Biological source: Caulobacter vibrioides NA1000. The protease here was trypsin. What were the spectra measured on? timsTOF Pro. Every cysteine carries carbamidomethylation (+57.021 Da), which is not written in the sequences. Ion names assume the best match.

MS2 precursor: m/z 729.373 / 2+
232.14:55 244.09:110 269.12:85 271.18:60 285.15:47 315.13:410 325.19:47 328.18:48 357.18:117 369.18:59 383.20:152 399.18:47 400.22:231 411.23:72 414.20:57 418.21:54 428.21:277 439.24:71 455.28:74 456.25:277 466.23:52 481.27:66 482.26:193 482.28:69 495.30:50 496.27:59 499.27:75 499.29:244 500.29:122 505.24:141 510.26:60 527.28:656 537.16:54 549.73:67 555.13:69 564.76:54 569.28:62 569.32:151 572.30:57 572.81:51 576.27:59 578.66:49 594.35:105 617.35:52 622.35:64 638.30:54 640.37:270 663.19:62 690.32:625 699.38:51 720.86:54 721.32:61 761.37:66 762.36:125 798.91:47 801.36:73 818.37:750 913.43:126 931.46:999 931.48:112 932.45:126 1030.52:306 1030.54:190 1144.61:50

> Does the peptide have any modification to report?
No, nothing to report.

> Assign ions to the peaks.
* 232.14 = y2 +GR
* 418.21 = y4 +AD
* 505.24 = y5 +S
* 576.27 = y6 +A
* 690.32 = y7 +N
* 761.37 = y8 +A
* 818.37 = y9 +G
* 931.46 = y10 +I
* 466.23 = y10^2
* 1030.52 = y11 +V
* 572.30 = y12^2 +L
* 315.13 = b4
* 428.21 = b5 +L
* 527.28 = b6 +V
* 640.37 = b7 +I
* 801.36 = y9-17
* 622.35 = b7-18
* 400.22 = a5
* 499.29 = a6
* 720.86 = p-17^2

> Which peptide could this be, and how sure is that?
AGADLVIGANASADGR
Reliability: 99%
Other possibilities: nothing close

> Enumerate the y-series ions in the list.
y2, y4, y5, y6, y7, y8, y9, y10, y11 and y12.

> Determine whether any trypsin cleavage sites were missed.
No missed sites.

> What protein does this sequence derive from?
YjgP/YjgQ family membrane permease (CCNA_01213, A0A0H3C5Z4), residues 151 to 166.

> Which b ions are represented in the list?
b4, b5, b6 and b7.